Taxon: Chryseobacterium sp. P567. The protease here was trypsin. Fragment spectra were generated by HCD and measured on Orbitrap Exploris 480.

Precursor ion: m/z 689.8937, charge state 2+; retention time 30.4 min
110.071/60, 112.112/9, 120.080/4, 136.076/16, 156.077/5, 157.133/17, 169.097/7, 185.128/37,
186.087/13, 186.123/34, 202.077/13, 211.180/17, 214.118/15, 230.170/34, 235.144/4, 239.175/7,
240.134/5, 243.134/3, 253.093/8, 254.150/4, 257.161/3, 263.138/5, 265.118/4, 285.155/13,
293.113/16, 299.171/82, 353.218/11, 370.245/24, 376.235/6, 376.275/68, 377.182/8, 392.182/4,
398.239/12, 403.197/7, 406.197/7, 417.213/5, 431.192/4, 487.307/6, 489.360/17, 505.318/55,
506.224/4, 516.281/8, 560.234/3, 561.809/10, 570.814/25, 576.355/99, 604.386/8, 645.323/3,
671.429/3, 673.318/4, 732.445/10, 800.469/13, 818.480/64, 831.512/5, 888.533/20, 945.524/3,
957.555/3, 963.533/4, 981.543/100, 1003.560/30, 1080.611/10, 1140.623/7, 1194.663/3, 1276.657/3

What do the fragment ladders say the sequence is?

Precursor m/z = 689.8937, charge = 2+, neutral mass = 1377.773 Da.

The y series is read from the C-terminus and starts from water plus a proton (19.018):
y1 376.275: +357.257 = K(+229.16)
y2 505.318: +129.043 = E
y3 576.355: +71.037 = A
y5 818.480: +242.125 = possibly E + L/I
y6 981.543: +163.063 = Y
y7 1080.611: +99.068 = V
y8 1194.663: +114.052 = N
Taking the last y ion from MH+ leaves 184.12 = possibly A + L/I

Reading the b ions from the N-terminus, with a proton (1.007) as the start:
b2 185.128: +184.121 = possibly A + L/I
b3 299.171: +114.043 = N
b4 398.239: +99.068 = V

Combined: <gap 184.121>NVY<gap 242.125>AEK(tmt). These steps give only the mass of each gap.

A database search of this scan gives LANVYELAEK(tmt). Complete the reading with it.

184.121 Da is LA, whose residues add up to 184.121.
242.125 Da is EL, whose residues add up to 242.127.
The peptide's calculated mass is 1377.771 Da.

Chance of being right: 99%
Marked peaks:
376.275 → y1
505.318 → y2
576.355 → y3
818.480 → y5
981.543 → y6
1080.611 → y7
1194.663 → y8
185.128 → b2
299.171 → b3
398.239 → b4
487.307 → y2-18
671.429 → y4-18
800.469 → y5-18
963.533 → y6-18
673.318 → b6-17
157.133 → a2
370.245 → a4
186.087 → internal-AN
186.123 → internal-NV-28
214.118 → internal-NV
235.144 → internal-VY-28
243.134 → internal-EL
263.138 → internal-VY
265.118 → internal-YE-28
285.155 → internal-ANV
293.113 → internal-YE
377.182 → internal-NVY
392.182 → internal-VYE
406.197 → internal-YEL
506.224 → internal-NVYE
136.076 → Y immonium
230.170 → tag ion